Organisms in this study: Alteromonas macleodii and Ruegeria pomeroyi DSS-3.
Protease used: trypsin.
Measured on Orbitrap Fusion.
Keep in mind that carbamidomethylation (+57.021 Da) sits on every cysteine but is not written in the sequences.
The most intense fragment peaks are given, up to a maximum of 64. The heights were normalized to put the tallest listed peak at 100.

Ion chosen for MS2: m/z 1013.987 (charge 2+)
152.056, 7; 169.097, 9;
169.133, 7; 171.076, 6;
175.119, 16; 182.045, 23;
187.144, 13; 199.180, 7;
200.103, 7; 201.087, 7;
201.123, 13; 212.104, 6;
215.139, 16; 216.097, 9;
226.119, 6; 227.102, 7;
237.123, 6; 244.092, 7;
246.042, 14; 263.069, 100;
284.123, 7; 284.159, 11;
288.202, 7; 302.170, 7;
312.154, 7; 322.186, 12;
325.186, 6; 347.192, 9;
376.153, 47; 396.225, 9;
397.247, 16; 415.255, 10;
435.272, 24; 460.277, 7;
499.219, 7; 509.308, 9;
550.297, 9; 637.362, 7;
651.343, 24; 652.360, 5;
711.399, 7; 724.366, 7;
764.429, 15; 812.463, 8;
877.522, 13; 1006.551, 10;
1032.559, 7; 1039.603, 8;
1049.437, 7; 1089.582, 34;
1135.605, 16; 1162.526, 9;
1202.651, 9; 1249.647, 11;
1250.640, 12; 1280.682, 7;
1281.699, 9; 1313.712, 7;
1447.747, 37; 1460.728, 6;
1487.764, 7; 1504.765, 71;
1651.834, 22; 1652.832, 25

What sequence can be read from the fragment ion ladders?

The neutral mass of the precursor (m/z 1013.987, 2+) is 2025.959 Da.

y ladder as read from the C-terminus, with water plus a proton (19.018) as the base:
y1 175.119: +156.101 = R
y2 322.186: +147.067 = F
y3 435.272: +113.086 = L/I
y4 550.297: +115.025 = D
y5 651.343: +101.046 = T
y6 764.429: +113.086 = L/I
y7 877.522: +113.093 = L/I
y8 1006.551: +129.029 = E
y9 1135.605: +129.054 = E
y10 1249.647: +114.042 = N
y12 1447.747: +198.100 = possibly P + T (order not shown)
y13 1504.765: +57.018 = G
y14 1651.834: +147.069 = F
The last y ion falls 375.13 short of MH+, which corresponds to a gap, not read here

b series read N-terminus first; origin at a proton (1.007):
b2 263.069: +262.062 = possibly D + M(+15.99), or M + M (order not shown)
b3 376.153: +113.084 = L/I

Together the steps give [gap 262.062]LFG[gap 198.100]NEELLTDLFR, with each open stretch written as its mass. L is written for L/I.

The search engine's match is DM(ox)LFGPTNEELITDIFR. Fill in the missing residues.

262.062: DM(ox), 262.062 by calculation
198.100: PT, 198.100 by calculation
The whole peptide comes to 2025.972 Da, against 2025.959 measured.

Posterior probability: 90%
Assigned peaks: [(175.119, "y1"), (322.186, "y2"), (435.272, "y3"), (550.297, "y4"), (651.343, "y5"), (764.429, "y6"), (877.522, "y7"), (1006.551, "y8"), (1135.605, "y9"), (1249.647, "y10"), (1447.747, "y12"), (724.366, "y12++"), (1504.765, "y13"), (1651.834, "y14"), (263.069, "b2"), (376.153, "b3"), (312.154, "b3-CH4SO"), (187.144, "int(IT-CO)"), (215.139, "int(IT)"), (216.097, "int(TN)"), (244.092, "int(NE)"), (1250.640, "y10 isotope"), (1652.832, "y14 isotope")]